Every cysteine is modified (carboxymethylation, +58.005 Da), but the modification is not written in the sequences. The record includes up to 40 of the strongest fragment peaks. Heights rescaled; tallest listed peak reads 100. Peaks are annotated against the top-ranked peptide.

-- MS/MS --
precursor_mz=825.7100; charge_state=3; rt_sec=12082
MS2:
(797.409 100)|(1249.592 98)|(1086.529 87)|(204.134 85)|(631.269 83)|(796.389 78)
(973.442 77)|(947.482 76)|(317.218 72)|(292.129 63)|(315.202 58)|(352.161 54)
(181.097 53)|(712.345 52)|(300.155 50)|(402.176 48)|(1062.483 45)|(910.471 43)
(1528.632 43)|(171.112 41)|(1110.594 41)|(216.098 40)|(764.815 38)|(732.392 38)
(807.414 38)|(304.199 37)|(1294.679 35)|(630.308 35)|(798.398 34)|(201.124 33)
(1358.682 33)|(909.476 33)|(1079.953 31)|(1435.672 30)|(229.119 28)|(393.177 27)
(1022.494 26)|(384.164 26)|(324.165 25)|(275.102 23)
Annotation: y2 204.134; int(ADL) 300.155; y3 317.218; a3 324.165; b3 352.161; int(PPSYAD) 631.269; b13 2+ 764.815; y9 947.482; y19 2+ 1062.483; b19 2+ 1079.953; b13 1528.632
First choice: [+42.0106]-ATHGQTCARPMCIPPSYADLGK, probability 60%
Observed mass: 2474.108 Da

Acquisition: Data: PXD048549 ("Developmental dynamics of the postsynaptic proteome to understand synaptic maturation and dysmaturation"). Organisms in this study: Callithrix jacchus and Mus musculus. Conditions of this sample: health: normal; time: adult; extract: postsynaptic density fraction. Proteins were subjected to digestion with trypsin. Instrument: Q Exactive HF-X (fragmentation by HCD).